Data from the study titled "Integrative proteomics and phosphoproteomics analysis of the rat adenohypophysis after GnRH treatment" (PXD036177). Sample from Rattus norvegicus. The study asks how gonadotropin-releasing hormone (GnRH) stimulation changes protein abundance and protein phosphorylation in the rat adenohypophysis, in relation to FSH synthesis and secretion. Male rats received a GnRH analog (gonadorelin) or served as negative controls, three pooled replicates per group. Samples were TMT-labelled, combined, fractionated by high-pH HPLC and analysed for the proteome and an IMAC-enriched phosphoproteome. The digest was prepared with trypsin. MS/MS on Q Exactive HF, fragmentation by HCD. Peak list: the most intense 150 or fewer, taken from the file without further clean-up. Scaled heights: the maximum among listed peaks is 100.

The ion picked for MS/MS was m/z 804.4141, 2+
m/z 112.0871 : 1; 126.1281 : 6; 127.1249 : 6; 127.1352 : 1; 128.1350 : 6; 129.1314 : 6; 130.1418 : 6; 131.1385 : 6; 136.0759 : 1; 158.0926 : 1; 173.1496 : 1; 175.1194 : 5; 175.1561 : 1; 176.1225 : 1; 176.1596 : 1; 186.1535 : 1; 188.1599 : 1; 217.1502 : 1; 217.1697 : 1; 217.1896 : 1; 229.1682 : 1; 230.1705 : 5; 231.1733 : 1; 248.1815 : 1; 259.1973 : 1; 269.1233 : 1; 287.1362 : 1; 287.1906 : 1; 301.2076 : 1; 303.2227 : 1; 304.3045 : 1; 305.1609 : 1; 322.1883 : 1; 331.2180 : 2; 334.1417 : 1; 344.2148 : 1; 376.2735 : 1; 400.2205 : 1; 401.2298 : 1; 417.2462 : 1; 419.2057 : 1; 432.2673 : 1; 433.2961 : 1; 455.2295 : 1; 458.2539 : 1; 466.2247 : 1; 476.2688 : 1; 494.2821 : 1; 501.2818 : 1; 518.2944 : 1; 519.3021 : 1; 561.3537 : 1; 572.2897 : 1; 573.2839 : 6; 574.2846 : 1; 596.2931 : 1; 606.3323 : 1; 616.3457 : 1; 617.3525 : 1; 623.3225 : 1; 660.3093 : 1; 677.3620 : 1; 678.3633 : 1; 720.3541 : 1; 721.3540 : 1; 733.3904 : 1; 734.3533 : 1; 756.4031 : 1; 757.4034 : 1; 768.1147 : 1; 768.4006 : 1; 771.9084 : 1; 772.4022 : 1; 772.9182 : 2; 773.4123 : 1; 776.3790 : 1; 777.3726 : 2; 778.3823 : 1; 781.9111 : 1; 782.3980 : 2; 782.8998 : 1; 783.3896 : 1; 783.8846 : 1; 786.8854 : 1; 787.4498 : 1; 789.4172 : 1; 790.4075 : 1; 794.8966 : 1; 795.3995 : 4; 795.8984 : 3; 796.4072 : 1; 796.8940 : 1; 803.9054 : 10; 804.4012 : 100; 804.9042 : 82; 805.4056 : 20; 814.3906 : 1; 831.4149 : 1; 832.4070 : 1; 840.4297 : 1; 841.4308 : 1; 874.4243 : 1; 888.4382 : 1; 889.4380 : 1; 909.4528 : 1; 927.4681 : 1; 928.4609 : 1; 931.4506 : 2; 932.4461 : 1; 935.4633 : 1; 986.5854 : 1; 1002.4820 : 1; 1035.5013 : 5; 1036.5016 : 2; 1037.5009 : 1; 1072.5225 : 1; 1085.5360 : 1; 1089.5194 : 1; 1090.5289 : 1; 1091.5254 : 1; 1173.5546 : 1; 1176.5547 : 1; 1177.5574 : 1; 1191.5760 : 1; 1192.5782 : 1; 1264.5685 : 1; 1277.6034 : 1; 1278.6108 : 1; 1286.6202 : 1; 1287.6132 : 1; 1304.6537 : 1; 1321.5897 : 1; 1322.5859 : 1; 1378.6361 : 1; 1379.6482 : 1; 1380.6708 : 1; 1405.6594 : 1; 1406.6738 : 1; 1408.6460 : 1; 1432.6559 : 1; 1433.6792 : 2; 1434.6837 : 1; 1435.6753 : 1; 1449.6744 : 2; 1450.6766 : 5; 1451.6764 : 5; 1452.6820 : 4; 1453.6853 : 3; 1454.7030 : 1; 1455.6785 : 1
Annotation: y1 +R = 175.12, y3 +LE = 417.25, y4 +T = 518.29, y6 +SY = 768.40, y7 +Y = 931.45, y7²⁺ = 466.22, y8 +A = 1002.48, y9 +S = 1089.52, y10 +S = 1176.55, y11 +T = 1277.60, b1 +[+229.1629]-T = 331.22, b2 +T = 432.27, b3 +S = 519.30, b4 +S = 606.33, b5 +A = 677.36, b6 +Y = 840.43, b7 +S = 927.47, b8 +Y = 1090.53, b9 +T = 1191.58, b10 +L = 1304.65, b11 +E = 1433.68, y1-NH3 = 158.09, y2-NH3 = 287.14, y3-NH3 = 400.22, b3-H2O = 501.28, b7-H2O = 909.45, b8-H2O = 1072.52, b9-H2O = 1173.55, a1 = 303.22, prec-H2O²⁺ = 795.40, imm. R-NH3 = 112.09, imm. Y = 136.08, cleaved tag = 230.17, reporter = 126.13, reporter = 127.12, reporter = 127.14, reporter = 128.14, reporter = 129.13, reporter = 130.14, reporter = 131.14, y1 isotope = 176.12, cleaved tag isotope = 231.17, b5 isotope = 678.36, prec-H2O²⁺ isotope = 795.90, prec-H2O²⁺ 2nd isotope = 796.41, b6 isotope = 841.43, y7 isotope = 932.45, b8 isotope = 1091.53, y10 isotope = 1177.56, b9 isotope = 1192.58, y11 isotope = 1278.61, b11 isotope = 1434.68, b11 2nd isotope = 1435.68
Proposed peptide: [+229.1629]-TTSSAYSYTLER
Match probability: 99%
Runners-up: none found
Calculated monoisotopic mass: 1606.8042 Da | Explained intensity: 22% | Source protein: Pyruvate dehydrogenase phosphatase regulatory subunit, mitochondrial (Pdpr, A0A8I5ZQQ3) | Location: 848-859 | Precursor neutral mass: 1606.814 Da | Stretches of unproven order: none